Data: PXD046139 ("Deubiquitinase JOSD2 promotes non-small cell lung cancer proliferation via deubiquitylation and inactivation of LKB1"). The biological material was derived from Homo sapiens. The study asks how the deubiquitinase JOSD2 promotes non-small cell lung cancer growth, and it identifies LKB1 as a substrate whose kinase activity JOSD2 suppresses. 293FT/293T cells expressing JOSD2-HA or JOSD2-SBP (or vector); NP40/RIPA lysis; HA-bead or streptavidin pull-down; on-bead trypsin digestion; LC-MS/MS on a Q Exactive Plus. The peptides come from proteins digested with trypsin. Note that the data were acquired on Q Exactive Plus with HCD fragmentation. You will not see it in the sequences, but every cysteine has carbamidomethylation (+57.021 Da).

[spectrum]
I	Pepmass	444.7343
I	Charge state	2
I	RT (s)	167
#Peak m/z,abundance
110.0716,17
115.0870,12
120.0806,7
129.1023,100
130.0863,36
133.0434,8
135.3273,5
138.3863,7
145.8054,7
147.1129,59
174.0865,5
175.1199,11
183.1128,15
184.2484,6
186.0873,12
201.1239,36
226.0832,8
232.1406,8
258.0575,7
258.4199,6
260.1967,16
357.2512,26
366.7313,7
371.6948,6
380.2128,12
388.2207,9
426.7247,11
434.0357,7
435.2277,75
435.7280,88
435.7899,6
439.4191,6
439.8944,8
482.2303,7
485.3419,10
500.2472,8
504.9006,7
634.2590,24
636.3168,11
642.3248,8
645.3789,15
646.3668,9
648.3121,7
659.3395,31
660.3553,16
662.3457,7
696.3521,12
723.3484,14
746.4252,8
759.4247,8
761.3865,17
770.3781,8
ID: ENCKPLK
Estimated confidence: 99%
Modifications: only the fixed ones; Precursor error: +0.6 ppm; Share of listed intensity explained: 45%; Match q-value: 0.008; Protein: Dual specificity protein kinase CLK3 (CLK3, P49761); Protein's organism: Homo sapiens
Annotation: {"y1-18": 129.1023, "y1-17": 130.0863, "imm C(cam)": 133.0434, "y1": 147.1129, "b2-18": 226.0832, "y2": 260.1967, "y3": 357.2512, "y6-17^2": 371.6948, "y6^2": 380.2128, "precursor-18^2": 435.7280, "y4": 485.3419, "y5": 645.3789, "y6": 759.4247}